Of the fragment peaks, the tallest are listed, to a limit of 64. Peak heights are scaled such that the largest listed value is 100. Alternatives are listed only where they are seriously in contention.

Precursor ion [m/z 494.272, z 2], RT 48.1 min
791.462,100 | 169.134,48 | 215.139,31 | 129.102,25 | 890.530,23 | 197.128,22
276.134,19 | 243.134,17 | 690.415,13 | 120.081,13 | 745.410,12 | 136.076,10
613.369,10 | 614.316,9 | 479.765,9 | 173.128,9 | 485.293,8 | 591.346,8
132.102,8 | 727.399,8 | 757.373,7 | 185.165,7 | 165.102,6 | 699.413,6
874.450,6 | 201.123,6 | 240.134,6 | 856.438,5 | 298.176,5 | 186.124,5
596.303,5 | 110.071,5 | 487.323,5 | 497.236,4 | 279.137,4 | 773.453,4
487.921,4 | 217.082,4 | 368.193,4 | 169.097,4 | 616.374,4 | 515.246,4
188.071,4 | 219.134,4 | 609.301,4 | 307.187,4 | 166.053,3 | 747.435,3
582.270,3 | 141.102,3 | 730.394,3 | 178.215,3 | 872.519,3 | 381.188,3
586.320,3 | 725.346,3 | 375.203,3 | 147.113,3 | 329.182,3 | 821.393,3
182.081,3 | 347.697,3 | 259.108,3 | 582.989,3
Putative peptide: LEEEGKAVL, moderate, 65%; alternatively IEEKNELI, very low, 30%
Observed mass: 986.529 Da
Annotation (first sequence): 132.102 [y1+]; 215.139 [a2+]; 243.134 [b2+]; 487.323 [y5+]; 727.399 [y7-H2O+]; 745.410 [y7+]; 757.373 [b7+]; 856.438 [b8+]; 874.450 [y8+]

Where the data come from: The origin of the sample is Homo sapiens. Conditions of this sample: extract: HLA-I bound peptides (immunoprecipitation). Enzyme field: none; sample not digested. Mass spectrometer Orbitrap Fusion Lumos, fragmentation HCD.